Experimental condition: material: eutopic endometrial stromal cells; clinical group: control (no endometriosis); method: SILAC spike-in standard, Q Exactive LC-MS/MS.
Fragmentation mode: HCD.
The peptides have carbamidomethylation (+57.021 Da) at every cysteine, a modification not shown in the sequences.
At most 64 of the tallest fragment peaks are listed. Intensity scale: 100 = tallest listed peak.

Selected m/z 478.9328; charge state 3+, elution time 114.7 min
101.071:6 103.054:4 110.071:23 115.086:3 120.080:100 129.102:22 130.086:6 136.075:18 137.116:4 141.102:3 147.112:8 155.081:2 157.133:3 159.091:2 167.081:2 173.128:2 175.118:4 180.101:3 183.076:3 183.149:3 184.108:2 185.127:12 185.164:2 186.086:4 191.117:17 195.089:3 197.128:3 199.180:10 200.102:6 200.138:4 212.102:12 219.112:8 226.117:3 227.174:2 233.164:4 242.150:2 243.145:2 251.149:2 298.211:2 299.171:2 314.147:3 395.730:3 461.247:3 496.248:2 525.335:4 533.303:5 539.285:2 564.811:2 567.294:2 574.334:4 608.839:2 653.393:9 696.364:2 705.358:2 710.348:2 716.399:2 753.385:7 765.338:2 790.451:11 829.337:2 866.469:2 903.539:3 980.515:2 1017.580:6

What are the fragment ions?
| m/z | ion |
|---|---|
| 129.102 | y1-H2O |
| 136.075 | imm(Y) |
| 199.180 | a2 |
| 147.112 | y1 |
| 753.385 | y7 |
| 130.086 | y1-NH3 |
| 533.303 | y5 |
| 227.174 | b2 |
| 866.469 | y8 |
| 696.364 | y6 |
| 980.515 | y9 |
| 539.285 | y10(2+) |

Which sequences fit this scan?
ILMPNIGYGSNKK
ID confidence: very high
Next best: n/a

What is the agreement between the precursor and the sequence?
The computed m/z is 478.9306; the error is therefore +4.5 ppm.